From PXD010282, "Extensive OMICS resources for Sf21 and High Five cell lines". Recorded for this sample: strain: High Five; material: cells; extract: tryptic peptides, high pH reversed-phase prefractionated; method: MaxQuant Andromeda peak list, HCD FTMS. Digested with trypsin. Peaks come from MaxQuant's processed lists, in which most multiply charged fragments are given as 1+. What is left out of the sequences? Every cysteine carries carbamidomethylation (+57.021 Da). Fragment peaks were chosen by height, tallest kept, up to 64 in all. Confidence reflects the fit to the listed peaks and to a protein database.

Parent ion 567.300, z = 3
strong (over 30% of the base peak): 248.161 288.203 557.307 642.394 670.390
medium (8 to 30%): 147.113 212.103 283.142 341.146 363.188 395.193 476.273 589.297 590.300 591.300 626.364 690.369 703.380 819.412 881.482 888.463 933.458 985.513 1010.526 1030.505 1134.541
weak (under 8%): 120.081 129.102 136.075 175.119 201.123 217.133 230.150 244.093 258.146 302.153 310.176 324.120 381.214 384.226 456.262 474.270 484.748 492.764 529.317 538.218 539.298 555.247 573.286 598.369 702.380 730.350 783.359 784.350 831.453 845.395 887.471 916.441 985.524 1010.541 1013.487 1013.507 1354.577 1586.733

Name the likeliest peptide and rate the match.
#1 ALRDTLPNEVDLN(deam)TK (99%)

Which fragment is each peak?
y1 at 147.113, y2 at 248.161, y3 at 363.188, y4 at 476.273, y5 at 591.300, y6 at 690.369, y7 at 819.412, y8 at 933.458, y9 at 1030.505, b4 at 456.262, b5 at 557.307, b6 at 670.390, b7 2+ at 384.226, b8 at 881.482, b9 at 1010.526, y1-H2O at 129.102, y2-H2O at 230.150, y5-H2O at 573.286, y8-NH3 at 916.441, y9-NH3 at 1013.487, b5-H2O at 539.298, a6 at 642.394, int(PN) at 212.103, int(NE) at 244.093, int(PNE) at 341.146

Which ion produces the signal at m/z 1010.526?
Assignment for m/z 1010.526: b9, i.e. the first 9 residues (ALRDTLPNE), charge 1+.